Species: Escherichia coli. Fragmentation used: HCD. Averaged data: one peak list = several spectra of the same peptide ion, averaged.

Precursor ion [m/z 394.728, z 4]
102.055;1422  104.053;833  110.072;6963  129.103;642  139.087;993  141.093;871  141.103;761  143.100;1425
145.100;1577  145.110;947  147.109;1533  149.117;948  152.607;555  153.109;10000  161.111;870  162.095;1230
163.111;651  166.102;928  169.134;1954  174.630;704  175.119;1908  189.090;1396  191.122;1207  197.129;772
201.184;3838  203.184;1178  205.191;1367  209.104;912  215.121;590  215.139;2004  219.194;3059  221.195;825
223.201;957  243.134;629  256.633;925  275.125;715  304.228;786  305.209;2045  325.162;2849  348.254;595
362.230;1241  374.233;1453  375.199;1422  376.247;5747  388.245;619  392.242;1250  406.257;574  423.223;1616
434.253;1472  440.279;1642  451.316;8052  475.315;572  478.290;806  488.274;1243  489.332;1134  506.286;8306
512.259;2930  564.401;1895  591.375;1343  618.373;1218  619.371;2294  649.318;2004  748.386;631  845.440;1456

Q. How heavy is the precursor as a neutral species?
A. It comes to 1574.883 Da, via (m/z − 1.00728) × 4.

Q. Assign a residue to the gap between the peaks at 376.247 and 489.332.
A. They sit 113.085 apart, and that matches leucine or isoleucine (L/I) (residue mass 113.084).

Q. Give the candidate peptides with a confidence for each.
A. [iTRAQ8plex]-AIEIPVHHAER - 0.99

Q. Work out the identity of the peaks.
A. 102.055: immonium E, 110.072: immonium H, 175.119: y1, 256.633: y4^2, 305.209: tag ion, 325.162: y5^2, 348.254: a1, 375.199: y3, 376.247: b1, 423.223: y7^2, 489.332: b2, 512.259: y4, 618.373: b3, 649.318: y5, 748.386: y6, 845.440: y7

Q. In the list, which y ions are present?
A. y1, y3, y4, y5, y6 and y7.

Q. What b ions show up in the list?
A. b1, b2 and b3.